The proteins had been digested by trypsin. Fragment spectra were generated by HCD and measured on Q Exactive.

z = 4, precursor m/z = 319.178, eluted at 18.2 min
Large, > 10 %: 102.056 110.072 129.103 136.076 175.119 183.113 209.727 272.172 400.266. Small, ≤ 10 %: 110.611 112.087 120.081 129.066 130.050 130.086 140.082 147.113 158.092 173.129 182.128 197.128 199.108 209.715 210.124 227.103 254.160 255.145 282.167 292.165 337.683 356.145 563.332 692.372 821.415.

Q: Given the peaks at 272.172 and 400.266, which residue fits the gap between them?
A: The residue mass of lysine (K) is 128.095, which matches the gap of 128.094.

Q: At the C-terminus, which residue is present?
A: Arginine, symbol R.

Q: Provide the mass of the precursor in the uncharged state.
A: Neutral mass: 1272.683 Da; formula: (m/z − 1.00728) × 4.

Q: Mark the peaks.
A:
- 175.119: y1
- 272.172: y2
- 400.266: y3
- 563.332: y4
- 282.167: y4²⁺
- 692.372: y5
- 821.415: y6
- 158.092: y1-NH3
- 254.160: y2-H2O
- 255.145: y2-NH3
- 337.683: y5-H2O²⁺
- 210.124: b2-H2O
- 356.145: int. PEE
- 102.056: E immonium
- 112.087: R-NH3 immonium
- 136.076: Y immonium

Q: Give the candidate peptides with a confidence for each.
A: QVKPEEYKPR
Est. probability: 0.99
Other possibilities: none